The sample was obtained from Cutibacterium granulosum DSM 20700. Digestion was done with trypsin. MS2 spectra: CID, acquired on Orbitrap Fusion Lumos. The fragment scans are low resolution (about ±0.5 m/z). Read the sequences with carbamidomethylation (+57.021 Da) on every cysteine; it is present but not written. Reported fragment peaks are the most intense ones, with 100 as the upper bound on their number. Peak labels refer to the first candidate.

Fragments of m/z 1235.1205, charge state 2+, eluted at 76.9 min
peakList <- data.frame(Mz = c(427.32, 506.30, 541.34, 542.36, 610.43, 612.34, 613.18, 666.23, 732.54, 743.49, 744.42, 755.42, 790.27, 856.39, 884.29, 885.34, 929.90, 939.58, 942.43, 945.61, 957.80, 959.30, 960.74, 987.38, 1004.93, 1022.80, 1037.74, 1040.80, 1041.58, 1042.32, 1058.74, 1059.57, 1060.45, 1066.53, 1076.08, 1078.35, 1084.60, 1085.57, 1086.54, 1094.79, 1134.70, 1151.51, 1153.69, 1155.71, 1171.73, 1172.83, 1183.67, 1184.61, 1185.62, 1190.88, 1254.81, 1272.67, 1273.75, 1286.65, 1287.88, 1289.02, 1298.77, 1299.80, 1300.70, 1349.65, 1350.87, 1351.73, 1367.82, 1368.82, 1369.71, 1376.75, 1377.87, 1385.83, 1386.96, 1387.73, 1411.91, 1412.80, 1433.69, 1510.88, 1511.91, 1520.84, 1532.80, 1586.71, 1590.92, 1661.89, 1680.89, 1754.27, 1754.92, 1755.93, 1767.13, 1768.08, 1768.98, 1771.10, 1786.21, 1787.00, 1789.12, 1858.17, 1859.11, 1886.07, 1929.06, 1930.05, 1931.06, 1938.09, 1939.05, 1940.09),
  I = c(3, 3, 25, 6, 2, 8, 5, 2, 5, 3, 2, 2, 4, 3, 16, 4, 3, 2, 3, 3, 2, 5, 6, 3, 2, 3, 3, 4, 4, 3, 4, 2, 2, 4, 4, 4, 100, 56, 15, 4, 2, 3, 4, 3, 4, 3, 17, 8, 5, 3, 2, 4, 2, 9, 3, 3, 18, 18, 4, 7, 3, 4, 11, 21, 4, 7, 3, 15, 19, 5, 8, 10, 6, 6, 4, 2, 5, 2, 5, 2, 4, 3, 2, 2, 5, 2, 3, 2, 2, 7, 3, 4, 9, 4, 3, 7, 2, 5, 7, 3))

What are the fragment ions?
  1084.60 y10+
  1085.57 y10+ iso1
  541.34 y5+
  1368.82 b13-NH3+
  1298.77 y12+
  1299.80 y12+ iso1
  1183.67 y11+
  1385.83 b13+
  1367.82 b13-H2O+
  1286.65 b12+
  612.34 y6+
  1184.61 y11+ iso1
  1411.91 y13+
  1510.88 y14+
  542.36 y5+ iso1
  1153.69 b11-H2O+
  1171.73 b11+
  1511.91 y14+ iso1
  1369.71 b13-NH3+ iso1
  1058.74 b10+
  1066.53 y10-H2O+
  743.49 y7+
  427.32 y4-NH3+
  1172.83 b11+ iso1
  1929.06 b18+
  1059.57 b10+ iso1

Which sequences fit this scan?
TTILGVMNEVIDVPDEMAPTAPR [99%]

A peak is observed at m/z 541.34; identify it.
The peak at m/z 541.34 is assigned to y5+, which represents the last 5 residues (PTAPR), charge 1+.

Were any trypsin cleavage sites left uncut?
No missed sites.

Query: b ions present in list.
b10, b11, b12, b13 and b18.